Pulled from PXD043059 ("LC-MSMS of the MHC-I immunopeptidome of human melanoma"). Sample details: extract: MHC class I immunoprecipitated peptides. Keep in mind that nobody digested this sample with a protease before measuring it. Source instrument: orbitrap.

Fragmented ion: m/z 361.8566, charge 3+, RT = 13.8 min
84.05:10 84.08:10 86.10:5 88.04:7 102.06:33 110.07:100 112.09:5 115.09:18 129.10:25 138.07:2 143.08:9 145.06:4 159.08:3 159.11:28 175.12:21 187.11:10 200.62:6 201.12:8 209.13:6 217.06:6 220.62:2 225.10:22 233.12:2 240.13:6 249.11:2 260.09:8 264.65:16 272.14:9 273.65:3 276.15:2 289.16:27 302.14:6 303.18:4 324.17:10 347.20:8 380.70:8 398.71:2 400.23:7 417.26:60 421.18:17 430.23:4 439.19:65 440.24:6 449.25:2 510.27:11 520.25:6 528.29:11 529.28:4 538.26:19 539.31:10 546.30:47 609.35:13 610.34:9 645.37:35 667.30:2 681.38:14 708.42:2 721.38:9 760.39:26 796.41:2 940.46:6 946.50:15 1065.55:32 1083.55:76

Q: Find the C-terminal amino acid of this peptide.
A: That is arginine (R).

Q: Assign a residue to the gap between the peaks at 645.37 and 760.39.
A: The two peaks differ by 115.02; this matches aspartate (D), residue mass 115.03.

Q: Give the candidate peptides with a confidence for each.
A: HSVDVEKNR
Estimated confidence: confident, 99%

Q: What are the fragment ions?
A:
imm. E-H2O 84.05
imm. K-NH3 84.08
imm. D 88.04
imm. E 102.06
imm. H 110.07
imm. R-NH3 112.09
internal-SV-CO 159.11
y1 175.12
internal-SV 187.11
y3-NH3^2+ 200.62
y3^2+ 209.13
b2 225.10
y4-H2O^2+ 264.65
y2-NH3 272.14
y4^2+ 273.65
y2 289.16
internal-SVD 302.14
b3 324.17
y6^2+ 380.70
y3-NH3 400.23
y3 417.26
b4-H2O 421.18
y7^2+ 430.23
b4 439.19
a5 510.27
b5-H2O 520.25
y4-H2O 528.29
y4-NH3 529.28
b5 538.26
y4 546.30
y5 645.37
b6 667.30
y6 760.39
y8 946.50
p 1083.55